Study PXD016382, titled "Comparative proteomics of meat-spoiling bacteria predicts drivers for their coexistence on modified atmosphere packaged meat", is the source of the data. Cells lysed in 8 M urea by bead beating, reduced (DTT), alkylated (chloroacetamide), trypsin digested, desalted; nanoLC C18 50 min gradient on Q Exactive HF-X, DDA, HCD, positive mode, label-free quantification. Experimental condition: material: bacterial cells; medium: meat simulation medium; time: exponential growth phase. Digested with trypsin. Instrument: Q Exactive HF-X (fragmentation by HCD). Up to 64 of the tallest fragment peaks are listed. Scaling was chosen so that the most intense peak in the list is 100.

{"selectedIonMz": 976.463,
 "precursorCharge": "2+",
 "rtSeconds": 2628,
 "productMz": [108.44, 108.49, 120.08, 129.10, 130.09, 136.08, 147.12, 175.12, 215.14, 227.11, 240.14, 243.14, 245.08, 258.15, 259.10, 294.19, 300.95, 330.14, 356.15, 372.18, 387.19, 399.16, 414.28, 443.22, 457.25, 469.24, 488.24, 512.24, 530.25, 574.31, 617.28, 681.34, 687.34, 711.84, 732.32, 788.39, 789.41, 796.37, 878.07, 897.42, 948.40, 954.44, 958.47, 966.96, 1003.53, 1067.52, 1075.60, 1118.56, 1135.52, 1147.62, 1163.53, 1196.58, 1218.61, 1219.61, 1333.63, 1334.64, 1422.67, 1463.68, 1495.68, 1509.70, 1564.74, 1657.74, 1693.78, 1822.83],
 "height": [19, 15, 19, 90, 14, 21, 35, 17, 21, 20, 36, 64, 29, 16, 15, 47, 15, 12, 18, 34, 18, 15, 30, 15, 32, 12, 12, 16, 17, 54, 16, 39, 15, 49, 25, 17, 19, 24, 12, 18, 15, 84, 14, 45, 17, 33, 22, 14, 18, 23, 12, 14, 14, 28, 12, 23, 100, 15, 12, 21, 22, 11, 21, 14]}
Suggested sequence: IEEASPEELGTN[+0.9840]SNAFSR - secure
Elemental formula: C81H126N22O34; Share of listed intensity explained: 40%; Bonds covered: 11 of 17; Source protein: Toxic anion resistance protein (yaaN, A0A1D2LUV1); Organism: Brochothrix thermosphacta; Observed mass: 1950.911 Da; Order not shown by the fragments: I1-E2, P6-E7, S13-S17
Assignments:
- 175.12: y1
- 681.34: y6
- 796.37: y7
- 897.42: y8
- 954.44: y9
- 1067.52: y10
- 1196.58: y11
- 1422.67: y13
- 711.84: y13(2+)
- 1509.70: y14
- 243.14: b2
- 372.18: b3
- 443.22: b4
- 530.25: b5
- 512.24: b5-H2O
- 215.14: a2
- 330.14: int. EEA
- 356.15: int. PEE
- 387.19: int. LGTN[+0.9840]
- 469.24: int. PEEL
- 120.08: imm. F